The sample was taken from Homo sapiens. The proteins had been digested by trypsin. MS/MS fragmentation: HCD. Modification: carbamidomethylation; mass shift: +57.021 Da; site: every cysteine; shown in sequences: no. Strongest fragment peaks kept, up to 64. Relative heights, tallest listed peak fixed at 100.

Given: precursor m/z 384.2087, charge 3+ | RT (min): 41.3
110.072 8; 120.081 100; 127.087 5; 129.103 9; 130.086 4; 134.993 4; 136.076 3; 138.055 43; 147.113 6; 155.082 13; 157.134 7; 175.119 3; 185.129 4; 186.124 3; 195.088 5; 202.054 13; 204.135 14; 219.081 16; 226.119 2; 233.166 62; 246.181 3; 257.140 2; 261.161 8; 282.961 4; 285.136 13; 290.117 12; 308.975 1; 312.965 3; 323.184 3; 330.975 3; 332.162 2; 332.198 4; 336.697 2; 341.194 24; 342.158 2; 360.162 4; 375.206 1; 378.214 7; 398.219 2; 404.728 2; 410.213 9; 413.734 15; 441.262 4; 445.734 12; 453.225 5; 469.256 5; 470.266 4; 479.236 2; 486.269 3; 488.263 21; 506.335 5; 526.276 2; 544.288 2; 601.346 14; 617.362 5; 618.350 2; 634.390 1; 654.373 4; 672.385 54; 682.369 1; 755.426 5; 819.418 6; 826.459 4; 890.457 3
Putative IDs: {"FIAM[+15.9949]ALFHGK": "firm, 99%"}
Molecular formula: C55H83N13O12S
Calculated monoisotopic mass: 1149.6005 Da
Error: +3.3 ppm
Matched intensity: 76%
Neutral mass: 1149.604 Da
Residues whose order the peaks leave open: F1-I2
Peak identities:
mz,ion
120.081,imm(F)
233.166,a_2
672.385,y_6
341.194,y_3
488.263,y_4
219.081,internal AM[+15.9949]
413.734,y_8-CH4SO++
204.135,y_2
601.346,y_5
285.136,internal FH
445.734,y_8++
290.117,internal AM[+15.9949]A
410.213,y_7++
129.103,y_1-H2O
110.072,imm(H)
261.161,b_2
157.134,internal IA-CO
378.214,y_7-CH4SO++
819.418,y_7
147.113,y_1
755.426,y_7-CH4SO
469.256,internal ALFH
195.088,internal HG
185.129,internal IA
130.086,y_1-NH3
332.198,b_3
826.459,y_8-CH4SO
890.457,y_8
323.184,y_3-H2O
486.269,b_5-CH4SO
186.124,y_2-H2O
336.697,y_6++
398.219,internal LFH
479.236,b_4
342.158,internal FHG
257.140,internal FH-CO